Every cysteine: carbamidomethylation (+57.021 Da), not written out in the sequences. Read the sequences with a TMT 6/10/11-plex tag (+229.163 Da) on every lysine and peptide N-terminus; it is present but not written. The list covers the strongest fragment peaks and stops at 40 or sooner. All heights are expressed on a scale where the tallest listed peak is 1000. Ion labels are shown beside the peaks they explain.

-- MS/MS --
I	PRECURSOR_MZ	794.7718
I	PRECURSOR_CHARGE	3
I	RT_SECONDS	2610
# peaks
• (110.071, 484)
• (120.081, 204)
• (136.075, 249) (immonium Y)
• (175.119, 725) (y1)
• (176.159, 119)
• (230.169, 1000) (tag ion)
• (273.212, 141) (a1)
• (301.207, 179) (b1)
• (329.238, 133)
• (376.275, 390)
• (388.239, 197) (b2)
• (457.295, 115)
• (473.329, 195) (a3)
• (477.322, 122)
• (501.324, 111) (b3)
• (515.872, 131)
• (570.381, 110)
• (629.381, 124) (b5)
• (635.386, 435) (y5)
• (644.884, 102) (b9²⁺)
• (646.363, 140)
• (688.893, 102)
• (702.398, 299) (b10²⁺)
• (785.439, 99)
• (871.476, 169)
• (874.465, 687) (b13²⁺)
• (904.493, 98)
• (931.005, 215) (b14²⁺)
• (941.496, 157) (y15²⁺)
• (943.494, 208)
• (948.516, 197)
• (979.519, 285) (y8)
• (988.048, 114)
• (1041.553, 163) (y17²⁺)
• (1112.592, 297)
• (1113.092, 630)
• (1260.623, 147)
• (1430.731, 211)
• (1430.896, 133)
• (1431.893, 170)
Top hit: ASIGATSNKDTQDILYAR
Assignment confidence: 99%
Modifications: only the fixed ones
Calculated mass: 2381.2956 Da
Bond coverage: 9 of 17
From protein: Citramalyl-CoA lyase, mitochondrial (Clybl, Q8R4N0)
Observed mass: 2381.294 Da

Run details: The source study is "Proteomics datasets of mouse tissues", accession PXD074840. This one is from Mus musculus. Sample details: strain: C57BL/6N; sex: male and female mixed in TMT set. Proteolytic enzyme: trypsin. Tandem mass spectra were obtained on Orbitrap Exploris 240 by means of HCD fragmentation.